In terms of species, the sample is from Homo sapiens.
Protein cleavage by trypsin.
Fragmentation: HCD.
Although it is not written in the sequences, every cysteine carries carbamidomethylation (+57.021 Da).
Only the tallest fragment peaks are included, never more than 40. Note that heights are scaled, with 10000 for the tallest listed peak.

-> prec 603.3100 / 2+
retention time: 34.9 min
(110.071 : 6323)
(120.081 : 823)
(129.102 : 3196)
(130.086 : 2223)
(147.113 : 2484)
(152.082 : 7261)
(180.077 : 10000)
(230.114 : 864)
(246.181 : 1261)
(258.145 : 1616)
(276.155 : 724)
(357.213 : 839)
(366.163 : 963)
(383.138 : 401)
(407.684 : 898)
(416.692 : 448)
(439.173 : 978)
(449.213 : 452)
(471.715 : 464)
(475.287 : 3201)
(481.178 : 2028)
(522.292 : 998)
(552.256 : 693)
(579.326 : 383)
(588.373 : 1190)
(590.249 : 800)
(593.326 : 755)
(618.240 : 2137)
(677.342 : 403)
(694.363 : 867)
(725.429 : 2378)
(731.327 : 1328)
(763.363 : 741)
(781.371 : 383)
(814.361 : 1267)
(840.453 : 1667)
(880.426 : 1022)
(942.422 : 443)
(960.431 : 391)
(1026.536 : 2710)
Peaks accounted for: 147.113: y1+ +K | 246.181: y2+ +V | 475.287: y4+ +TQ | 588.373: y5+ +L | 725.429: y6+ +H | 840.453: y7+ +D | 1026.536: y8+ +W | 180.077: b1+ +(+42.01)-H | 481.178: b3+ +WD | 618.240: b4+ +H | 731.327: b5+ +L | 416.692: b6++ +T | 960.431: b7+ +Q | 129.102: y1-H2O+ | 130.086: y1-NH3+ | 357.213: y3-NH3+ | 814.361: b6-H2O+ | 407.684: b6-H2O++ | 942.422: b7-H2O+ | 471.715: b7-H2O++ | 152.082: a1+ | 590.249: a4+ | 230.114: TQ internal | 439.173: WDH internal | 552.256: WDHL internal | 110.071: imm(H)
Putative peptide: (+42.01)-HWDHLTQVK 0.90
Formula: C55H80N16O15; Explained intensity: 85%; Bonds covered: 8 of 8; Measured neutral mass: 1204.605 Da